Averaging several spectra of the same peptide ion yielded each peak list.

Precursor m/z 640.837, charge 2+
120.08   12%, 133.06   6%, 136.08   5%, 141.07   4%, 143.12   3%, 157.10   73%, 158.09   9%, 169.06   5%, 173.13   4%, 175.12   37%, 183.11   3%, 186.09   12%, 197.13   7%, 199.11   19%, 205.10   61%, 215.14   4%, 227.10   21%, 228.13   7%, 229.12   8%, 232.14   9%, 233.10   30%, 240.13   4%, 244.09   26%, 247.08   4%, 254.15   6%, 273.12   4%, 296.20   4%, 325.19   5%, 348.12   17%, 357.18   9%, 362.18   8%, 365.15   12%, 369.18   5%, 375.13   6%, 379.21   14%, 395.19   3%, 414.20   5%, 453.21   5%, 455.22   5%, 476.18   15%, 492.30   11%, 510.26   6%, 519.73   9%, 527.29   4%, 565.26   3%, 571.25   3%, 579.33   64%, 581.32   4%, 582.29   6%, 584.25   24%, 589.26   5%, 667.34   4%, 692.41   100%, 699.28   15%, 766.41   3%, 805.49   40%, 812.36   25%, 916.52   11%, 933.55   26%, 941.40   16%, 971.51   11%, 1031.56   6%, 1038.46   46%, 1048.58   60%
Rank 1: TMDQIISLFGR (prob. 0.99)
Formula: C56H93N15O17S
Calculated mass: 1279.6595 Da
Bonds covered: 9 of 10
From protein: Uncharacterized oxidoreductase YhhX (yhhX, P46853)
Residues: 179-189
Peak assignments: [(175.12, "y1"), (232.14, "y2"), (379.21, "y3"), (492.30, "y4"), (579.33, "y5"), (692.41, "y6"), (805.49, "y7"), (933.55, "y8"), (1048.58, "y9"), (233.10, "b2"), (348.12, "b3"), (476.18, "b4"), (589.26, "b5"), (158.09, "y1-NH3"), (362.18, "y3-NH3"), (916.52, "y8-NH3"), (571.25, "b5-H2O"), (205.10, "a2"), (244.09, "int. DQ"), (247.08, "int. MD"), (357.18, "int. DQI"), (375.13, "int. MDQ"), (120.08, "imm F")]

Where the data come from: The sample is from Escherichia coli. Fragmentation mode: HCD.